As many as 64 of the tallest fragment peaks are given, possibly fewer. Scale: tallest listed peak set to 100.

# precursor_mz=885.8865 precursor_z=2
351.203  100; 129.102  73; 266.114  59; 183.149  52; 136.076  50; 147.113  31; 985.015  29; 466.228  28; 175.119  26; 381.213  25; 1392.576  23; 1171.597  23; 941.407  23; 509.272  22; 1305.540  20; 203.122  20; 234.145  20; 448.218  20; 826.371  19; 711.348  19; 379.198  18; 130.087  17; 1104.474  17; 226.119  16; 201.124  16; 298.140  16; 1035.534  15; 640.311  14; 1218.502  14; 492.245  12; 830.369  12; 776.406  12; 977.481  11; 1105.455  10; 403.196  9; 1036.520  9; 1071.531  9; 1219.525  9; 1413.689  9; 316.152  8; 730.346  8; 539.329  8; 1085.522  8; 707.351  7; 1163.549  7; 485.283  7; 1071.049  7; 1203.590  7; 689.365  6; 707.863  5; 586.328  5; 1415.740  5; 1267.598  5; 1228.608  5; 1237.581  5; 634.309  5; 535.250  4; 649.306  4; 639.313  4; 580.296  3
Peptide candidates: {"(pyro)-QGPISSNYDDAMQFSK": "99%"}
Mods: cyclisation to pyroglutamate on the N-terminus | Chemical formula: C76H111N19O28S | Monoisotopic mass: 1769.7567 Da | Explained intensity: 62% | Cleavages seen: 13 of 15 | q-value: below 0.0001 | Source protein: Zinc finger protein 281 (Znf281, Q99LI5) | Position in protein: 521-536 | Taxon: Mus musculus | Observed mass: 1769.758 Da | Order not shown by the fragments: Q1-P3
Peaks accounted for: y1-H2O at 129.102; y1-NH3 at 130.087; Imm-Y at 136.076; y1 at 147.113; internal-IS at 201.124; y2 at 234.145; b3 at 266.114; a4 at 351.203; b4 at 379.198; y3 at 381.213; b5-H2O at 448.218; b5 at 466.228; y4-NH3 at 492.245; y4 at 509.272; b6-H2O at 535.250; y5 at 640.311; y6 at 711.348; y7 at 826.371; b8 at 830.369; y8 at 941.407; y9 at 1104.474; y10 at 1218.502; y11 at 1305.540; y12 at 1392.576

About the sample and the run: Sample: Mus musculus. Experimental condition: material: nuclear extract; extract: GFP-trap immunoprecipitate. The proteins were cleaved with trypsin. Setup: Q Exactive HF-X, HCD.